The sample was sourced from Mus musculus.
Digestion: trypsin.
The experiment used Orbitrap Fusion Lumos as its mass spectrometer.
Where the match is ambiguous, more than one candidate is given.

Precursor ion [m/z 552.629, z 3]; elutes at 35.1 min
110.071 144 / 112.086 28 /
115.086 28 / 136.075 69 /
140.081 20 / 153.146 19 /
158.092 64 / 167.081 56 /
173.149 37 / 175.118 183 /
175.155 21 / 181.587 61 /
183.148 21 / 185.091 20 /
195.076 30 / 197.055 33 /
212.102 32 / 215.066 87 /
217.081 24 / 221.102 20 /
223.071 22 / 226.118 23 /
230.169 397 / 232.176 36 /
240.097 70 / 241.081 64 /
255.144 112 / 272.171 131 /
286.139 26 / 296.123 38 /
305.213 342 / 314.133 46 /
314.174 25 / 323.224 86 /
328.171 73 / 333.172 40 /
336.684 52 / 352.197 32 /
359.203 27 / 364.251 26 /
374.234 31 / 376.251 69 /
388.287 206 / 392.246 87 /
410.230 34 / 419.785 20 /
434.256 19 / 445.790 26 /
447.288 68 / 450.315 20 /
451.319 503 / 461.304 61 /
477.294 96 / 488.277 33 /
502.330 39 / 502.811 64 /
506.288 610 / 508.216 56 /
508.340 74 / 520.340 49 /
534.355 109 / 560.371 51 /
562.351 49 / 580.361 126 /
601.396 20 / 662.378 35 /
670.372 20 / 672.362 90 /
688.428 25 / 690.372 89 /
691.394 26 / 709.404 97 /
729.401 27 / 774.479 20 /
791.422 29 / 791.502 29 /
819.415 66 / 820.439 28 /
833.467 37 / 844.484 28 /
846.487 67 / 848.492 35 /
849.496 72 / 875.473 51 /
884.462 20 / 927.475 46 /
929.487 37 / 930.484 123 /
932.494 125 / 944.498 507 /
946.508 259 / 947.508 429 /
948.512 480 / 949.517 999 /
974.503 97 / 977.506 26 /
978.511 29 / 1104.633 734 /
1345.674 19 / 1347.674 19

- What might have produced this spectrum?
  [+304.2071]-SNPSEQEEK[+304.2071]
Reliability: 99%
Could also be: none in contention

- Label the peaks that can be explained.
  int PSE-H2O at 296.123, cleaved tag at 305.213, int PSE at 314.133, a1 at 364.251, b1 at 392.246, y4-H2O 2+ at 410.230, y1 at 451.319, b2-H2O at 488.277, b2 at 506.288, y2-H2O at 562.351, y2 at 580.361, a4 at 662.378, b4-H2O at 672.362, b4 at 690.372, y3-H2O at 691.394, y3 at 709.404, a5 at 791.422, b5 at 819.415, y4-NH3 at 820.439

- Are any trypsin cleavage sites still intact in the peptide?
  None.

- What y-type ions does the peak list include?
  y1, y2 and y3.

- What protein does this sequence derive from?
  DnaJ homolog subfamily C member 3 (Dnajc3, Q91YW3), residues 134 to 142.

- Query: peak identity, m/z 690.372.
  What appears at m/z 690.372 is b4, namely the first 4 residues (SNPS), charge 1+.